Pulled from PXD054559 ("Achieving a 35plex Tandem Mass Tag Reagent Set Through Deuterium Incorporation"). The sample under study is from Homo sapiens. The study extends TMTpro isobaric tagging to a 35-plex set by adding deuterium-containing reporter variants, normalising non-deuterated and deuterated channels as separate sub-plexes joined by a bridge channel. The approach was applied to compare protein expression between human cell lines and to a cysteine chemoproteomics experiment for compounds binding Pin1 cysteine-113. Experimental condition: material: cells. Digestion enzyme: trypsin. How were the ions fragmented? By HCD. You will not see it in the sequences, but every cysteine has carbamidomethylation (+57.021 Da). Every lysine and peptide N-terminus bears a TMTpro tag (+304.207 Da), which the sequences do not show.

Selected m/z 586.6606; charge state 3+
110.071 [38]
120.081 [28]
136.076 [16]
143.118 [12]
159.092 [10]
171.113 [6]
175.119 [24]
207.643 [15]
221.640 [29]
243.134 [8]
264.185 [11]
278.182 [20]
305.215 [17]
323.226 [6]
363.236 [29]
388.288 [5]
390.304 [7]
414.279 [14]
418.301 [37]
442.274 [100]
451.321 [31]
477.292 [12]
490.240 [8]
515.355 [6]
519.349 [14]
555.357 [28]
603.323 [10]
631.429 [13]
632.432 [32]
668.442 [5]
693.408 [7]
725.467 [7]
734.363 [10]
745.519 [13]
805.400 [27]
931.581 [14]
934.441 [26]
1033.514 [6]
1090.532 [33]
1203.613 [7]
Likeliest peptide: HLLGVEAMLWER
Assignment confidence: 0.99
Mods: only the fixed ones | Chemical formula: C74[13C]7H129N19[15N]2O20S | Calculated mass: 1756.9619 Da | Precursor error: -1.1 ppm | Cleavages seen: 10 of 11 | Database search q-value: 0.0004 | Observed mass: 1756.960 Da | Residues whose order the peaks leave open: W10-E11
Annotation:
mz,ion
110.071,imm H
143.118,int(LG-CO)
159.092,imm W
171.113,int(LG)
175.119,y1
221.640,b1^2
278.182,b2^2
305.215,cleaved tag
363.236,b4^2
414.279,a1
442.274,b1
477.292,b6^2
490.240,y3
555.357,b2
603.323,y4
668.442,b3
725.467,b4
734.363,y5
805.400,y6
934.441,y7
1033.514,y8
1090.532,y9
1203.613,y10